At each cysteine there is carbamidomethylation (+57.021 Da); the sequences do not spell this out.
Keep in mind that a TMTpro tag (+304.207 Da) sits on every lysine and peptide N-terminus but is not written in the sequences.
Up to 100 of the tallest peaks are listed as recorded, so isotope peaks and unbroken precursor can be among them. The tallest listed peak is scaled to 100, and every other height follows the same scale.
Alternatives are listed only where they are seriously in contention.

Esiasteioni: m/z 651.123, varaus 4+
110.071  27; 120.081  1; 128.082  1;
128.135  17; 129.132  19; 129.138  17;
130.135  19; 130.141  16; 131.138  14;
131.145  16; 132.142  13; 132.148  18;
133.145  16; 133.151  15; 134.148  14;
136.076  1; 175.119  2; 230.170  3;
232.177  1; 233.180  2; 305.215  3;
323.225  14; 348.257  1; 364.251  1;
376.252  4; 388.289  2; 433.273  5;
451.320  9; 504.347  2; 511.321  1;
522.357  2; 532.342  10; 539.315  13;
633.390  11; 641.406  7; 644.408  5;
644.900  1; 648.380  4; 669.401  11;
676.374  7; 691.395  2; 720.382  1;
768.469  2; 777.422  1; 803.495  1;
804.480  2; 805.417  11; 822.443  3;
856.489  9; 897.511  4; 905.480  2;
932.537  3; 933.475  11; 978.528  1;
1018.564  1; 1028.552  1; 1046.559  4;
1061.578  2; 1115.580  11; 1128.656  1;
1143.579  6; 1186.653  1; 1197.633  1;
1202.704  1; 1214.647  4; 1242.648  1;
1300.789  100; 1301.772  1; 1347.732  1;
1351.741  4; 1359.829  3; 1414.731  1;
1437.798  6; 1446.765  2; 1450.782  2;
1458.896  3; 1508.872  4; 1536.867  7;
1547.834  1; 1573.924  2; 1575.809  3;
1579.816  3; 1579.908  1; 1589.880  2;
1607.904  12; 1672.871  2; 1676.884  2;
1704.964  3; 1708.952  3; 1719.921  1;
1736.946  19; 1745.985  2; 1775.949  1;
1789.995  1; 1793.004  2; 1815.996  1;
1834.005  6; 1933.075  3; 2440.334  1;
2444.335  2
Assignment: QVHVEMDVAKPDLTAALR - secure, 99%
Mods: only the fixed ones; Share of listed intensity explained: 51%; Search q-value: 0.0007; Species: Rattus norvegicus; Peptide ends: one end was not made by the enzyme; Order taken from the database: P11-D12, L13-L17
Peaks accounted for: {"110.071": "imm(H)", "128.135": "reporter ion", "129.132": "reporter ion", "129.138": "reporter ion", "130.135": "reporter ion", "130.141": "reporter ion", "131.138": "reporter ion", "131.145": "reporter ion", "132.142": "reporter ion", "132.148": "reporter ion", "133.145": "reporter ion", "133.151": "reporter ion", "134.148": "reporter ion", "175.119": "y1", "305.215": "intact tag", "433.273": "b1", "504.347": "a2", "532.342": "b2", "641.406": "a3", "644.408": "y6", "644.900": "y9++", "669.401": "b3", "768.469": "b4", "856.489": "y8", "897.511": "b5", "1028.552": "b6", "1115.580": "a7", "1143.579": "b7", "1214.647": "a8", "1242.648": "b8", "1359.829": "y10", "1458.896": "y11", "1573.924": "y12", "1704.964": "y13", "1745.985": "b10", "1815.996": "y14-H2O", "1834.005": "y14", "1933.075": "y15"}

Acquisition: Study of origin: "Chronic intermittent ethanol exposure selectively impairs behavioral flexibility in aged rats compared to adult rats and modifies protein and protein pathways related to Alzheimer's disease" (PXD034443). In terms of species, the sample is from Rattus norvegicus. Recorded for this sample: material: hippocampus; time: aged (70 weeks old at start); tmt mix: ethanol gavage and water gavage rats; fraction: 6. The proteins had been digested by trypsin. MS instrument: Q Exactive HF.